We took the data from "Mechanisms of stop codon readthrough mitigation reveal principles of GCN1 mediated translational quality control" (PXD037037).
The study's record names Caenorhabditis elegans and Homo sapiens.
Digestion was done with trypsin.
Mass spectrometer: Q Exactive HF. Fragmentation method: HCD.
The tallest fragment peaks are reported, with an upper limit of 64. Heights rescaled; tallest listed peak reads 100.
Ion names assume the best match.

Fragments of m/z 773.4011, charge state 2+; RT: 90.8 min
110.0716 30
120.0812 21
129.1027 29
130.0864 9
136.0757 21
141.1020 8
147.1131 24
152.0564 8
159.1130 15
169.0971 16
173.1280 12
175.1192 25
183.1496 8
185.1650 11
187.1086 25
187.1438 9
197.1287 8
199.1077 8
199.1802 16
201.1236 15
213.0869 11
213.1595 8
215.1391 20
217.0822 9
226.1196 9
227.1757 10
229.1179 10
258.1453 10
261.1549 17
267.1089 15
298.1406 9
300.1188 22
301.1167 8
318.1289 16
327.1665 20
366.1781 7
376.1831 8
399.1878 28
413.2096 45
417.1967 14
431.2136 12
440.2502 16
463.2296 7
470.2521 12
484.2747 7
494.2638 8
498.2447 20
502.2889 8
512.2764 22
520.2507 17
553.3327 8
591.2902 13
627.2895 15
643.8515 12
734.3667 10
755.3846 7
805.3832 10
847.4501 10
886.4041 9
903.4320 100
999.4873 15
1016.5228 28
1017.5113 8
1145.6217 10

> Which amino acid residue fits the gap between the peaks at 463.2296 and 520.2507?
The residue mass of glycine (G) is 57.0215, which matches the gap of 57.0211.

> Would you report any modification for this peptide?
Yes - oxidation on W12.

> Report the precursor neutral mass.
The m/z less the proton mass (1.00728), all multiplied by 2, is 1544.788 Da.

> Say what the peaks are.
147.1131 = y(1)+; 261.1549 = y(2)+; 463.2296 = y(3)+; 520.2507 = y(4)+; 591.2902 = y(5)+; 903.4320 = y(8)+; 1016.5228 = y(9)+; 187.1086 = b(2)+; 417.1967 = b(4)+; 129.1027 = y(1)-H2O+; 130.0864 = y(1)-NH3+; 886.4041 = y(8)-NH3+; 999.4873 = y(9)-NH3+; 169.0971 = b(2)-H2O+; 298.1406 = b(3)-H2O+; 399.1878 = b(4)-H2O+; 512.2764 = b(5)-H2O+; 159.1130 = a(2)+; 300.1188 = SET-H2O internal; 318.1289 = SET internal; 431.2136 = SETI internal

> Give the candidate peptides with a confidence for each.
VSETIIPSQAGW(+15.99)NK
Probability correct: 0.90